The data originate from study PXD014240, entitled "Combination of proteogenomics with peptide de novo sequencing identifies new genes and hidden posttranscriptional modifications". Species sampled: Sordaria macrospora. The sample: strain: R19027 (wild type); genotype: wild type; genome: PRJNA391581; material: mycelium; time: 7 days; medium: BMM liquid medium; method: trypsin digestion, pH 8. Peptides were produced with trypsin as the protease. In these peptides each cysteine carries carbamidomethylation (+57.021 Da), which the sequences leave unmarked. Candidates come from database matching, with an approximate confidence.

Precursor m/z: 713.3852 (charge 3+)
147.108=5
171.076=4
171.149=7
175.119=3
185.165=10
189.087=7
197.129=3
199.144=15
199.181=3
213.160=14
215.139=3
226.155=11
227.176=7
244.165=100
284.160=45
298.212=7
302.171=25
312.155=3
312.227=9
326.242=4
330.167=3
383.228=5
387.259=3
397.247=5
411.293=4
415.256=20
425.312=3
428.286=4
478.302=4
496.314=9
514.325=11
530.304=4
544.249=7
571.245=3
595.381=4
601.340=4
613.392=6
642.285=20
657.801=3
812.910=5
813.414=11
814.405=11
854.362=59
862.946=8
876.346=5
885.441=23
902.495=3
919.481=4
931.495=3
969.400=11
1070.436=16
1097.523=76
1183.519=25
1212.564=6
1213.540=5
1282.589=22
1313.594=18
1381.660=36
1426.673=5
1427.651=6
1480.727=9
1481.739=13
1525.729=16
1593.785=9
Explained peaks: y2 = 244.165, y7 = 814.405, y8 = 885.441, y10 = 1097.523, y12 = 1313.594, y13 = 1426.673, y15++ = 812.910, b2 = 189.087, b3 = 302.171, b4 = 415.256, b5 = 514.325, b6 = 613.392, y2-H2O = 226.155, b2-H2O = 171.076, b3-H2O = 284.160, b4-H2O = 397.247, b5-H2O = 496.314, b6-H2O = 595.381, a4 = 387.259, int VV-CO = 171.149, int LV-CO = 185.165, int TI-H2O = 197.129, int VV = 199.144, int IL-CO = 199.181, int LV = 213.160, int TI = 215.139, int IL = 227.176, int VVV = 298.212, int ITD-H2O = 312.155, int LVV = 312.227, int ILV = 326.242, int ITD = 330.167, int LVVV = 411.293, int ILVV = 425.312, int PSRDD = 571.245
ID: STILVVVITDPDAPSRDDPK (firm, 99%)
Molecular formula: C93H156N24O33
Calculated monoisotopic mass: 2137.1267 Da
Precursor mass error: +3.3 ppm
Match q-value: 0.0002
Precursor neutral mass: 2137.134 Da
Peptide ends: one end was not made by the enzyme
Order taken from the database: S1-T2, T9-D10, P11-D12, P14-D18, P19-K20